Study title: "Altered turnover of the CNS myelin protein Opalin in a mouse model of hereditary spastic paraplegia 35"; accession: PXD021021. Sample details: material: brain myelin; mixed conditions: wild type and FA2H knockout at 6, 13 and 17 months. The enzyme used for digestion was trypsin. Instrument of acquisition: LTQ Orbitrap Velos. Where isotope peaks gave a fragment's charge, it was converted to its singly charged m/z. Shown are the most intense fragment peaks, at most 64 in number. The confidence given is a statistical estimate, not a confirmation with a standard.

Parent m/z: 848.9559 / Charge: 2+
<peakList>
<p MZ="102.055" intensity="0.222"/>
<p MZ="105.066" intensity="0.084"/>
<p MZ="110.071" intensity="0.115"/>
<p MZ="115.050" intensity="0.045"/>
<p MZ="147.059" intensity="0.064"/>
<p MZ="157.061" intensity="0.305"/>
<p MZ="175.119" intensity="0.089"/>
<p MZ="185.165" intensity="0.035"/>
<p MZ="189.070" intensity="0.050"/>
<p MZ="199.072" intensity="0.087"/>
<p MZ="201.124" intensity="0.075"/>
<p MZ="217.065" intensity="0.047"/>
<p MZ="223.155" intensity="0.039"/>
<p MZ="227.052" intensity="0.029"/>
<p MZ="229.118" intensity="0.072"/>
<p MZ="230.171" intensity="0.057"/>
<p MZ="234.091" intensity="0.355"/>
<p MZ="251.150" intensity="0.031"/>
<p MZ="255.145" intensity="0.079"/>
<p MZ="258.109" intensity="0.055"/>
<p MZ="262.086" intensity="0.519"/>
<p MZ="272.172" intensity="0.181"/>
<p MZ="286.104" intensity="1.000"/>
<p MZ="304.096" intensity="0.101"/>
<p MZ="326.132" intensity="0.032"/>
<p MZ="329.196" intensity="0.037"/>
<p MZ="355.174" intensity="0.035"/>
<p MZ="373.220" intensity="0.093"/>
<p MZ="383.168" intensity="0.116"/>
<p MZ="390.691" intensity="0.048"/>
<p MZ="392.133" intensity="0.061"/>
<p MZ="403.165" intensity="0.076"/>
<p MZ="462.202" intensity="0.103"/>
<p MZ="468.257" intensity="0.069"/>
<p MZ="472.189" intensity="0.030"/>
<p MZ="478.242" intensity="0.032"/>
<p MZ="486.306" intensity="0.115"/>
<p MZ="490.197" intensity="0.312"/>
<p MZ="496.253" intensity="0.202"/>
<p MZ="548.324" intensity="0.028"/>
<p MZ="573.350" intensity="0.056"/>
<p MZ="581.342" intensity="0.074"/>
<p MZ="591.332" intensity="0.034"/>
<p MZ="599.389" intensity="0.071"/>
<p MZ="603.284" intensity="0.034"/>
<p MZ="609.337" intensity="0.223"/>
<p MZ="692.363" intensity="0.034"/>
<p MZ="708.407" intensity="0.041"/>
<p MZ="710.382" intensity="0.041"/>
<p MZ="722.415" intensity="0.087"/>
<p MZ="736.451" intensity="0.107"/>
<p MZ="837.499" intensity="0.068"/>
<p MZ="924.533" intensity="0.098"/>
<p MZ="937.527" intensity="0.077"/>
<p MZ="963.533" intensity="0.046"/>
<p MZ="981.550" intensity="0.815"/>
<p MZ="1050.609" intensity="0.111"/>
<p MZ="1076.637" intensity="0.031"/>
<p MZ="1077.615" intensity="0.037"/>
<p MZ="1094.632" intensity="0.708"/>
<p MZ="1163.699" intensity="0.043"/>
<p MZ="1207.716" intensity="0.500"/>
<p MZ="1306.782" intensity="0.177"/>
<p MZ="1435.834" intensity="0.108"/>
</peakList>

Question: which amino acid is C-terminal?
The residue is arginine (R).

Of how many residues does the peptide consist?
Residues: 15.

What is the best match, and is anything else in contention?
SC[+71.0371]EVIIGSTHILTPR [near certain, 99%]

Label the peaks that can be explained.
175.119 → y1
272.172 → y2
373.220 → y3
486.306 → y4
599.389 → y5
736.451 → y6
837.499 → y7
924.533 → y8
981.550 → y9
1094.632 → y10
1207.716 → y11
1306.782 → y12
1435.834 → y13
262.086 → b2
490.197 → b4
603.284 → b5
255.145 → y2-NH3
963.533 → y9-H2O
1077.615 → y10-NH3
472.189 → b4-H2O
234.091 → a2
462.202 → a4
201.124 → internal EV-CO
223.155 → internal HI-CO
229.118 → internal EV
251.150 → internal HI
304.096 → internal C[+71.0371]E
383.168 → internal GSTH
403.165 → internal C[+71.0371]EV
102.055 → immonium E
110.071 → immonium H

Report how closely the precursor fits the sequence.
Referenced to the computed m/z of 848.9562, the error is -0.3 ppm.